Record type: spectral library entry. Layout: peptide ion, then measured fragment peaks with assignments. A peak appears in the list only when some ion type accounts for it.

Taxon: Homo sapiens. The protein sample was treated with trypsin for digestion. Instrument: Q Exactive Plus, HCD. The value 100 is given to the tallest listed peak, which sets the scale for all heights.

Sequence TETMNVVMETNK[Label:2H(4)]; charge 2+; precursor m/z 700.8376
151.138|11 y1,
186.124|7 int(NV-CO),
203.103|100 a2,
205.101|20 int(TM-CO),
213.087|9 b2-H2O,
214.118|9 int(NV),
216.098|5 int(TN),
231.097|92 b2,
233.096|13 int(TM),
246.092|9 int(MN),
248.153|6 y2-NH3,
261.090|7 int(ME),
265.181|19 y2,
313.188|9 int(NVV),
314.135|27 b3-H2O,
332.146|39 b3,
344.127|5 int(ETM-H2O),
347.139|18 int(TMN),
349.203|4 y3-NH3,
360.159|5 int(VME),
362.139|4 int(ETM),
366.229|32 y3,
444.227|5 int(MNVV),
445.178|4 b4-H2O,
446.207|14 int(TMNV),
477.262|8 y4-H2O,
495.271|22 y4,
559.220|6 b5-H2O,
560.201|9 b5-NH3,
577.230|4 b5,
608.301|4 y5-H2O,
609.292|4 y5-NH3,
626.312|47 y5,
658.294|5 b6-H2O,
676.303|8 b6,
725.381|67 y6,
824.448|23 y7,
921.469|6 y8-NH3,
938.492|44 y8,
1069.531|22 y9,
1170.583|35 y10
Reliability: 99%

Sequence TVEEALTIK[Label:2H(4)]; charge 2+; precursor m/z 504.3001
133.127|3 y1-H2O,
134.111|1 y1-NH3,
151.138|5 y1,
173.129|100 a2,
183.113|2 b2-H2O,
187.144|2 int(LT-CO),
201.124|19 b2,
215.138|2 int(LT),
229.117|2 int(VE),
241.080|1 int(EE-H2O),
259.093|2 int(EE),
264.222|4 y2,
268.166|2 int(ALT-H2O),
286.177|2 int(ALT),
312.120|2 int(EEA-H2O),
330.129|5 int(EEA),
365.271|9 y3,
415.220|2 int(EALT),
443.216|2 int(EEAL),
478.353|3 y4,
549.392|7 y5,
660.425|1 y6-H2O,
678.435|8 y6,
789.473|7 y7-H2O,
807.477|37 y7,
906.543|2 y8
Reliability: 99%